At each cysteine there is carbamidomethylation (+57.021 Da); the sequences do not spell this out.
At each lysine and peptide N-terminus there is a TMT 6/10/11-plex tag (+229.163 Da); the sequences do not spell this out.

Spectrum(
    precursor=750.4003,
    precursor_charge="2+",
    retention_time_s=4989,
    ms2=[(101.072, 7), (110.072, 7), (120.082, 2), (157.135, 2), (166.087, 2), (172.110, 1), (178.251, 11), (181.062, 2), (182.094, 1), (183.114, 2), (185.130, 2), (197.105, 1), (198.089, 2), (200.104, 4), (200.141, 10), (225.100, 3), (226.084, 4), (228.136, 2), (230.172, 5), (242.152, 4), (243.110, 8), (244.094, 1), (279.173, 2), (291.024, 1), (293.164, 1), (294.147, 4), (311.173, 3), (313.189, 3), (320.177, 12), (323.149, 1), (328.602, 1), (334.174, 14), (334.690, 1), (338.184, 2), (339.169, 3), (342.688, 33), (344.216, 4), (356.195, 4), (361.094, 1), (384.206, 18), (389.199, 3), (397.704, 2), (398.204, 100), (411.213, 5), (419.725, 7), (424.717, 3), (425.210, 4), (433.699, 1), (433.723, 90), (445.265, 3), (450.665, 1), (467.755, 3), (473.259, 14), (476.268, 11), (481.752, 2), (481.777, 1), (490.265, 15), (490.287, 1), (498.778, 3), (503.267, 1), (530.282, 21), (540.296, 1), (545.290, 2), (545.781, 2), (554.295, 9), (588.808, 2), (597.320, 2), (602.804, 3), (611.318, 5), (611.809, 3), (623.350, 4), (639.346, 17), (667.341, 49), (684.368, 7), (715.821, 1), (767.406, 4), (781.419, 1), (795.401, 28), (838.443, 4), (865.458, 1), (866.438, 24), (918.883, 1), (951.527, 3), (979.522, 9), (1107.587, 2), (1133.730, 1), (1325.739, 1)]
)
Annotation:
| m/z | ion |
|---|---|
| 166.09 | y1 +F |
| 279.17 | y2 +I |
| 344.22 | b1 +N |
| 473.26 | b2 +E |
| 530.28 | b3 +G |
| 667.34 | b4 +H |
| 795.40 | b5 +Q |
| 398.20 | b5++ |
| 866.44 | b6 +A |
| 433.72 | b6++ |
| 979.52 | b7 +I |
| 490.27 | b7++ |
| 1107.59 | b8 +Q |
| 554.30 | b8++ |
| 611.32 | b9++ +N |
| 503.27 | y4-H2O |
| 389.20 | b5-H2O++ |
| 424.72 | b6-H2O++ |
| 425.21 | b6-NH3++ |
| 481.75 | b7-NH3++ |
| 545.29 | b8-H2O++ |
| 545.78 | b8-NH3++ |
| 602.80 | b9-NH3++ |
| 445.27 | a2 |
| 639.35 | a4 |
| 767.41 | a5 |
| 838.44 | a6 |
| 951.53 | a7 |
| 157.14 | AI-CO internal |
| 172.11 | QA-CO internal |
| 185.13 | AI internal |
| 200.10 | QA internal |
| 200.14 | NI-CO internal |
| 228.14 | NI internal |
| 242.15 | IQ internal |
| 243.11 | QN internal |
| 313.19 | QAI internal |
| 323.15 | GHQ internal |
| 356.20 | IQN internal |
| 101.07 | imm. Q |
| 110.07 | imm. H |
| 120.08 | imm. F |
| 230.17 | intact tag |
Proposed sequence: NEGHQAIQNIF
How sure: high, 99%
Modifications: only the fixed ones; Theoretical neutral mass: 1498.7731 Da; Mass error: +8.6 ppm; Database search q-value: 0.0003; From protein: Rubrerythrin (Dhaf_0382, B8G1S6); Location: 35-45; Taxon: Desulfitobacterium hafniense; Cleavage: one end was not made by the enzyme; Residues the ladder does not order: none

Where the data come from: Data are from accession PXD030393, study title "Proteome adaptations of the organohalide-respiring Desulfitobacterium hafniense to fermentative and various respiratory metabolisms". Sample species: Desulfitobacterium hafniense DCB-2. The sample: strain: DCB-2; material: cells; extract: OFF-Gel peptide fraction; fraction: 03. The peptides come from proteins digested with trypsin. Spectra from Orbitrap Fusion Lumos, fragmentation method HCD.